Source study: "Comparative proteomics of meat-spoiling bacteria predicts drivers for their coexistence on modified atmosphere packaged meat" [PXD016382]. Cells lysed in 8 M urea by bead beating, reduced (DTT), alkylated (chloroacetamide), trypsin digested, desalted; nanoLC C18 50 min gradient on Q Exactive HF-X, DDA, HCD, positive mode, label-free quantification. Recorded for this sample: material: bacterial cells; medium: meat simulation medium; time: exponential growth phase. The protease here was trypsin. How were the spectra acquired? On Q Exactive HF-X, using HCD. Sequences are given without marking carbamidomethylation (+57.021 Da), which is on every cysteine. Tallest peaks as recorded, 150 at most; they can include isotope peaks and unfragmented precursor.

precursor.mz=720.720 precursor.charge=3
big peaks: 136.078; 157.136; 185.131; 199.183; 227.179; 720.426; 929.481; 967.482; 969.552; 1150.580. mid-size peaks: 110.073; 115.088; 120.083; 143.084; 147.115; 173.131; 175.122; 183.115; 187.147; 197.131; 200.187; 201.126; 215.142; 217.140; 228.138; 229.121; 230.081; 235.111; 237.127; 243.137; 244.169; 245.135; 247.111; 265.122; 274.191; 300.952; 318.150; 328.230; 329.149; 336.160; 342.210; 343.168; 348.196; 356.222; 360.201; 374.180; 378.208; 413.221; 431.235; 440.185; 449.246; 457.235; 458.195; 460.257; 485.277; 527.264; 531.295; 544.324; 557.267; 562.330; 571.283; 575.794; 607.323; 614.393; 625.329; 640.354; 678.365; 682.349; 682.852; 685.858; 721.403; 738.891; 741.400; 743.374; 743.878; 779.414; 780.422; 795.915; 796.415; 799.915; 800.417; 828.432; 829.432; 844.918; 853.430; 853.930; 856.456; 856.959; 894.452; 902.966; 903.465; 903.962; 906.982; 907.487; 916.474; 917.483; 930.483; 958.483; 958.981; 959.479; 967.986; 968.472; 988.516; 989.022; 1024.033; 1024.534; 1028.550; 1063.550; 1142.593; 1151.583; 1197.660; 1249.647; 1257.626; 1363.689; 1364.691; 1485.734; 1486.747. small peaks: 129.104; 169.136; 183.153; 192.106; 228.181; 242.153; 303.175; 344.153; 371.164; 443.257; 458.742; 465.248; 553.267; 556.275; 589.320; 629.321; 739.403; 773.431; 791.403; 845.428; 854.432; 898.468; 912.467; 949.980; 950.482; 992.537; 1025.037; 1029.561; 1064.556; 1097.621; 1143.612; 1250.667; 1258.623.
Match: ILEVDNLNVSFHTFAGEVR
Conf.: firm
Chemical formula: C97H150N26O30; Calculated monoisotopic mass: 2159.1011 Da; Share of listed intensity explained: 49%; Taxon: Brochothrix thermosphacta; Observed mass: 2159.138 Da
What each peak is:
ion	m/z
imm. H	110.073
imm. F	120.083
y1	175.122
a2	199.183
a2 iso1	200.187
int EV-CO	201.126
int LE-CO	215.142
b2	227.179
int NL	228.138
b2 iso1	228.181
int EV	229.121
int DN	230.081
int SF	235.111
int LE	243.137
y2	274.191
a3	328.230
int VDN	329.149
int LEV	342.210
int DNL	343.168
int EVD	344.153
b3	356.222
int LEVD	457.235
int EVDN	458.195
y8^2+	458.742
y4	460.257
y5	531.295
y10^2+	575.794
y11^2+	625.329
y6	678.365
y12^2+	682.349
y12^2+ iso1	682.852
y13^2+	738.891
y7	779.414
y7 iso1	780.422
y14^2+	795.915
y14^2+ iso1	796.415
y15-NH3^2+	844.918
y15^2+	853.430
y15^2+ iso1	853.930
y15^2+ iso2	854.432
y8-H2O	898.468
y16^2+	902.966
y16^2+ iso1	903.465
y16^2+ iso2	903.962
y8	916.474
y8 iso1	917.483
y17-H2O^2+	958.483
y17-NH3^2+	958.981
y17-NH3^2+ iso1	959.479
y17^2+	967.482
y17^2+ iso1	967.986
y18^2+	1024.033
y18^2+ iso1	1024.534
y18^2+ iso2	1025.037
y9	1063.550
y9 iso1	1064.556
y10	1150.580
y10 iso1	1151.583
y11	1249.647
y12	1363.689
y12 iso1	1364.691